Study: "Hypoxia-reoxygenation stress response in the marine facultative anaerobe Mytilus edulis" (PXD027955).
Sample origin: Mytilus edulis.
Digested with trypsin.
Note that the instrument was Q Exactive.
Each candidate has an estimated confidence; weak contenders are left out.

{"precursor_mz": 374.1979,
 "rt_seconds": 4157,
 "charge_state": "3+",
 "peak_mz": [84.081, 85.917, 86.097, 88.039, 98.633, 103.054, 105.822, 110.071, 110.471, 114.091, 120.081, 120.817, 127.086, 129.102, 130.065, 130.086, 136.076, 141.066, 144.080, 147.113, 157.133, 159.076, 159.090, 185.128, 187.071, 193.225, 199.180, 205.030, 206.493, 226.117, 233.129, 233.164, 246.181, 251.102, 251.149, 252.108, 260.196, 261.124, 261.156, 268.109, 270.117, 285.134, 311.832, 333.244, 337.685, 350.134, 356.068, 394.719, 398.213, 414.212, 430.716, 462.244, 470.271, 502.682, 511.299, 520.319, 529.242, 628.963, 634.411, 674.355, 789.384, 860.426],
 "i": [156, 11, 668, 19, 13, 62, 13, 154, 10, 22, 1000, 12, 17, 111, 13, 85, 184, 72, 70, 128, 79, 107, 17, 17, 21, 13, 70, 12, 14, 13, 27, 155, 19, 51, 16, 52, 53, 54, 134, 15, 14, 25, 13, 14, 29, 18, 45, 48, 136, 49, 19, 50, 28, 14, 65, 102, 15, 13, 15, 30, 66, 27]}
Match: FLADYLHNK [firm, 99%]
Precursor error: +0.5 ppm; Explained intensity: 77%; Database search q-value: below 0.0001; Protein: Alpha-galactosidase (MEDL_21376, A0A8S3RFU0); Position in protein: 108-116; Protein's organism: Mytilus edulis
Fragment ions: y1 at 147.113 | y3 at 398.213 | y4 at 511.299 | y5 at 674.355 | y5++ at 337.685 | y6 at 789.384 | b2 at 261.156 | b7 at 860.426 | b7++ at 430.716 | y1-H2O at 129.102 | y1-NH3 at 130.086 | a2 at 233.164 | internal LA-CO at 157.133 | internal AD-CO at 159.076 | internal LA at 185.128 | internal AD at 187.071 | internal LH at 251.149 | internal HN at 252.108 | internal ADY at 350.134 | internal YLH at 414.212 | internal DYLH at 529.242 | K-NH3 immonium at 84.081 | L/I immonium at 86.097 | D immonium at 88.039 | H immonium at 110.071 | F immonium at 120.081 | Y immonium at 136.076